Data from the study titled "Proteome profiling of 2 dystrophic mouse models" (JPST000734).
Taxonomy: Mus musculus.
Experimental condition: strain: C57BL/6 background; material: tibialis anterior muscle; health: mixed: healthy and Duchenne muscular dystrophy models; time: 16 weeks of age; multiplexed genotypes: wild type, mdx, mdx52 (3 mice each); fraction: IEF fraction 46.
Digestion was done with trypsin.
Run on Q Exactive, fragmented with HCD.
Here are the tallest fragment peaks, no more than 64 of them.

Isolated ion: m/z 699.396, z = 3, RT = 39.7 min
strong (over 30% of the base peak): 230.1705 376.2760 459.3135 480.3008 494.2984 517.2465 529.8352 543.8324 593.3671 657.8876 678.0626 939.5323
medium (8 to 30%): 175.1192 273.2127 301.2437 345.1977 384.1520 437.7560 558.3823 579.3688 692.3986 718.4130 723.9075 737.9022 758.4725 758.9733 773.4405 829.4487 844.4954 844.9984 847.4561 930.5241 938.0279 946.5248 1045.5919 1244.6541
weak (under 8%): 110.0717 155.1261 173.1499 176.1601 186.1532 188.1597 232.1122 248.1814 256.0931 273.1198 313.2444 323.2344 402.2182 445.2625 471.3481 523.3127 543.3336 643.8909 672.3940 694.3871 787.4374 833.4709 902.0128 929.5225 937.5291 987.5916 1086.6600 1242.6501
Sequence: (tmt)-DGDK(tmt)LVVEC(cam)VM(ox)K(tmt)
ID confidence: secure, 99%
PTMs: a TMT 6/10/11-plex tag on the N-terminus, a TMT 6/10/11-plex tag on K4, carbamidomethylation on C9, oxidation on M11 and a TMT 6/10/11-plex tag on K12 | Formula: C82[13C]12H161N18[15N]3O27S2 | Explained intensity: 63% | Measured neutral mass: 2095.166 Da | Residues whose order the peaks leave open: none
Peaks accounted for: 230.1705 [intact tag], 345.1977 [b1], 376.2760 [y1], 402.2182 [b2], 437.7560 [b4++], 459.3135 [y2-CH4SO], 494.2984 [b5++], 517.2465 [b3], 523.3127 [y2], 543.8324 [b6++], 558.3823 [y3-CH4SO], 593.3671 [b7++], 657.8876 [b8++], 678.0626 [prec-CH4SO+++], 718.4130 [y4-CH4SO], 737.9022 [b9++], 787.4374 [b10++], 847.4561 [y5-CH4SO], 946.5248 [y6-CH4SO], 987.5916 [b5], 1045.5919 [y7-CH4SO], 1086.6600 [b6]